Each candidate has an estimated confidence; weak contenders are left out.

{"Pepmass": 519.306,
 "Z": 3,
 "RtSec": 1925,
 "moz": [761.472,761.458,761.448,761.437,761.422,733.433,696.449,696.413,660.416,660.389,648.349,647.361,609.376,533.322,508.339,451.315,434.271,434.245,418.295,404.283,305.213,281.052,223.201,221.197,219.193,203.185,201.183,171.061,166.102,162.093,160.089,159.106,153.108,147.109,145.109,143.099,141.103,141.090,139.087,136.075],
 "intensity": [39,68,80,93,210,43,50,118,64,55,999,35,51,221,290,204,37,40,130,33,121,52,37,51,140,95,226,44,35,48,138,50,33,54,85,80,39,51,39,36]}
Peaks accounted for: [(305.213, "intact tag"), (418.295, "b1"), (451.315, "y1"), (508.339, "y2"), (533.322, "b2"), (609.376, "y3"), (648.349, "b3"), (696.413, "y4"), (733.433, "a4"), (761.437, "b4")]
Sequence: (itraq8)-LDDLVSTGK(itraq8)
Confidence in the match: almost certain, 99%
Theoretical neutral mass: 1554.9078 Da; Intensity explained: 53%; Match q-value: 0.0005; Taxon: Mus musculus; Observed mass: 1554.896 Da; Residues the ladder does not order: none

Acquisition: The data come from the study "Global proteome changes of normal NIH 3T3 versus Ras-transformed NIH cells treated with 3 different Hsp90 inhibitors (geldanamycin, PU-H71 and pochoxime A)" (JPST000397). The sample is from Mus musculus. Sample conditions: material: cultured fibroblast cells; time: 24 h treatment; medium: DMEM with 10% fetal bovine serum; mixed in run: normal NIH-3T3 and Ras-transformed NIH-3T3 cells treated with vehicle (DMSO), geldanamycin, PU-H71 or pochoxime A. Proteolysis was carried out with trypsin. The mass spectrometer was TripleTOF 5600.